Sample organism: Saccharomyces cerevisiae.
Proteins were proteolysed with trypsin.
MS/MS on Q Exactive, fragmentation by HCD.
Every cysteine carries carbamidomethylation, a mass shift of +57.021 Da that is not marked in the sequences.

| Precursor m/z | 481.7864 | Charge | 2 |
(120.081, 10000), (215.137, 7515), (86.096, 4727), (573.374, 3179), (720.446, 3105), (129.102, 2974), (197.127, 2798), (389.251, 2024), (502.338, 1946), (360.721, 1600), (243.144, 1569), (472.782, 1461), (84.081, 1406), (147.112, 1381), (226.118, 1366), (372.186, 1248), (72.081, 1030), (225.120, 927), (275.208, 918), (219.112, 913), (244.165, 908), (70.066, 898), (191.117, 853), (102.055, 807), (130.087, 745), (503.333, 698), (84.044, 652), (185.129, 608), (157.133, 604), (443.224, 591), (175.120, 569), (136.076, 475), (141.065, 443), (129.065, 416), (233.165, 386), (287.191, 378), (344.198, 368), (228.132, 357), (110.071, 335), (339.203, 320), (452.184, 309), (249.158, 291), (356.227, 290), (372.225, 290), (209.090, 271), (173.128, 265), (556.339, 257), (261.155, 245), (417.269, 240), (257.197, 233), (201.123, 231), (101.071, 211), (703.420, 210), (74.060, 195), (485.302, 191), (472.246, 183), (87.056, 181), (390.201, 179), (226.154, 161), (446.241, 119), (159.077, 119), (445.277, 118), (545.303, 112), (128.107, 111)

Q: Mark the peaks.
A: y1 +K 147.112, y2 +K 275.208, y3 +N 389.251, y4 +I 502.338, y5 +A 573.374, y5^2 287.191, y6 +F 720.446, y6^2 360.721, y7^2 +L 417.269, b3 +ELF 390.201, y1-H2O 129.102, y1-NH3 130.087, y2-H2O 257.197, y3-NH3 372.225, y4-NH3 485.302, y5-NH3 556.339, y6-NH3 703.420, b2-H2O 225.120, b3-H2O 372.186, b4-H2O 443.224, a1 102.055, a2 215.137, parent-H2O^2 472.782, internal AI-CO 157.133, internal AI 185.129, internal FA-CO 191.117, internal FA 219.112, internal NK 243.144, internal FAIN 446.241, immonium E-H2O 84.044, immonium K-NH3 84.081, immonium L/I 86.096, immonium N 87.056, immonium F 120.081

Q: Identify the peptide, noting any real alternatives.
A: ELFAINKK
Chance of being right: 99%

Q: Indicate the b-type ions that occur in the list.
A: b3.

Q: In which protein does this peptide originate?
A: V-type proton ATPase subunit B (VMA2, P16140), residues 7 to 14.